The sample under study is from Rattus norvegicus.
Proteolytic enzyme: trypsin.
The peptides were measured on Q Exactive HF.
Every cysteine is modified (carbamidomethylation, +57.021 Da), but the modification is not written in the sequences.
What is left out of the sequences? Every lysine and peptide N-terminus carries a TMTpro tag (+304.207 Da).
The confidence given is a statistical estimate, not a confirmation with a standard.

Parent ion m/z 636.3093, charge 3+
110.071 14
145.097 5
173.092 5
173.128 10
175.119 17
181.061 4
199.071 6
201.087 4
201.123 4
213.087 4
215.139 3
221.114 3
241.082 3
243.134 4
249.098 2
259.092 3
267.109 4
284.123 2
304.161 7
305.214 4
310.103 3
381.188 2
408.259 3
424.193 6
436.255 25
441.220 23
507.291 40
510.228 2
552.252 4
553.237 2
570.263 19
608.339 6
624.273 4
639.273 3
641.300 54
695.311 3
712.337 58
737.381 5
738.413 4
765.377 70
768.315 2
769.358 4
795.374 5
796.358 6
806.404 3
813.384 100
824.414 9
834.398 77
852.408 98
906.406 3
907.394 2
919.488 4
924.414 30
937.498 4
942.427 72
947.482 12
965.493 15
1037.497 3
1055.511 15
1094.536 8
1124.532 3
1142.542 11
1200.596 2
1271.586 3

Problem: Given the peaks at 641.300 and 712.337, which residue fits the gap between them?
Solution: The peaks are 71.037 apart, matching alanine (A) with residue mass 71.037.

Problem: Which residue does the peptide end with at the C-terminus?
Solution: R, that is, arginine.

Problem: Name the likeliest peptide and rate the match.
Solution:
  MAEESLETAAEHER (near certain)

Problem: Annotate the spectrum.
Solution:
Imm-H	110.071
internal TA-CO	145.097
internal TA	173.092
internal SL-CO	173.128
y(1)	175.119
internal AE	201.087
internal SL	201.123
internal LE-CO	215.139
y(3)++	221.114
internal EE-H2O	241.082
internal LE	243.134
internal EH-H2O	249.098
internal EE	259.092
internal EH	267.109
y(2)	304.161
intact tag	305.214
a(1)	408.259
y(3)-NH3	424.193
b(1)	436.255
y(3)	441.220
b(2)	507.291
y(4)-H2O	552.252
y(4)-NH3	553.237
y(4)	570.263
a(3)	608.339
y(5)-NH3	624.273
y(5)	641.300
y(6)-NH3	695.311
y(6)	712.337
a(4)	737.381
b(4)	765.377
y(7)-H2O	795.374
y(7)-NH3	796.358
y(7)	813.384
a(5)	824.414
b(5)-H2O	834.398
b(5)	852.408
y(8)-H2O	924.414
a(6)	937.498
y(8)	942.427
b(6)-H2O	947.482
b(6)	965.493
y(9)-H2O	1037.497
y(9)	1055.511
b(7)	1094.536
y(10)-H2O	1124.532
y(10)	1142.542
y(11)	1271.586

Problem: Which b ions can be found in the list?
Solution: b1, b2, b4, b5, b6 and b7.

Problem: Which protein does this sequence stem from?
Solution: Exocyst complex component (Exoc6b, A0ABK0M2U2), residues 6 to 19.

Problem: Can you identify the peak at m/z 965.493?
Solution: m/z 965.493 is identified as b(6), representing the first 6 residues (MAEESL), charge 1+.